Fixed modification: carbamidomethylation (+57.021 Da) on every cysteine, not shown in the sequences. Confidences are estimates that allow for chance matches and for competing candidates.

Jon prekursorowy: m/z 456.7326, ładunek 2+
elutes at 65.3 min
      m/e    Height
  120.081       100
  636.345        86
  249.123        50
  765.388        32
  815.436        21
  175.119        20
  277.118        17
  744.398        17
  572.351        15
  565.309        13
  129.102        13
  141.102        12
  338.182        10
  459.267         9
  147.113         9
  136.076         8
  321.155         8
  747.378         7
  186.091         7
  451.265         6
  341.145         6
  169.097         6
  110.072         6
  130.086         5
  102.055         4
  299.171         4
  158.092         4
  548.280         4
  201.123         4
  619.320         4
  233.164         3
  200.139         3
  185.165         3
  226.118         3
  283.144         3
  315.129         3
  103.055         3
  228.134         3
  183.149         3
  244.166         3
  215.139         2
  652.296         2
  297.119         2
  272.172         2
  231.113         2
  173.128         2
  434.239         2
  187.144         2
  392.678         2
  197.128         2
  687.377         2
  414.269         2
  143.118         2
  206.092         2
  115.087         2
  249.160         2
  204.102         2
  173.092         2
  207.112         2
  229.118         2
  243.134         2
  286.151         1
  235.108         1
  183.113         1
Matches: {"FEANIYR": "99%"}
PTMs: none
Chemical formula: C42H61N11O12
Intensity explained: 67%
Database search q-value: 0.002
Neutral mass: 911.451 Da
Labelled peaks: imm. E (102.055), imm. F (120.081), imm. Y (136.076), y1-NH3 (158.092), y1 (175.119), int NI-CO (200.139), int NI (228.134), a2 (249.123), b2 (277.118), int EAN-H2O (297.119), int ANI (299.171), int EAN (315.129), y2-NH3 (321.155), y2 (338.182), y3-NH3 (434.239), y3 (451.265), y4-NH3 (548.280), y4 (565.309), y5-NH3 (619.320), y5 (636.345), y6-H2O (747.378), y6 (765.388)

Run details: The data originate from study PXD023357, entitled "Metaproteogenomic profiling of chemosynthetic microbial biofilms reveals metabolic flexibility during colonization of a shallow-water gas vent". Digestion protease: trypsin.